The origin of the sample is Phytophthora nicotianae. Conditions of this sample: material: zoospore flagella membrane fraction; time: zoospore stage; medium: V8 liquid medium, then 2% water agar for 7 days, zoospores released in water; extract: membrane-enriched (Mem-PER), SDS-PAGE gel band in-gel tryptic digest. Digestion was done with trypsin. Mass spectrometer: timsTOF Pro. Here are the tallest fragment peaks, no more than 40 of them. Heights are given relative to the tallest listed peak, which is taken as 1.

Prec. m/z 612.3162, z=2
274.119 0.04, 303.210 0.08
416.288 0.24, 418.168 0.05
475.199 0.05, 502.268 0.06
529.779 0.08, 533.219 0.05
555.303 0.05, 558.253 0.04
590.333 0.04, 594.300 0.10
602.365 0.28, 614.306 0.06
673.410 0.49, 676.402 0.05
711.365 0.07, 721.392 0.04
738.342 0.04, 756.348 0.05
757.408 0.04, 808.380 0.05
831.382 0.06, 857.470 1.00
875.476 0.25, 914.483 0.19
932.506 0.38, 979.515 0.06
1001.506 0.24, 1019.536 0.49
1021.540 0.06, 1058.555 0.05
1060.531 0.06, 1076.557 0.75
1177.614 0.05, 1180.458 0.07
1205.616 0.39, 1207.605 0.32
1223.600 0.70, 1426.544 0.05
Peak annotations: 416.29: y(4), 602.37: y(5), 673.41: y(6), 875.48: y(7), 932.51: y(8), 1019.54: y(9), 1076.56: y(10), 1001.51: y(9)-H2O, 1058.56: y(10)-H2O, 529.78: y(10)-H2O^2, 274.12: b(3)-H2O, 533.22: b(5)-H2O
Candidates:
* FGSGW[Oxidation]AWLGVK | probable, 90%
Modifications: oxidation on W5; Molecular formula: C60H82N14O14; Theoretical neutral mass: 1222.6135 Da; Bond coverage: 7 of 10; Measured neutral mass: 1222.618 Da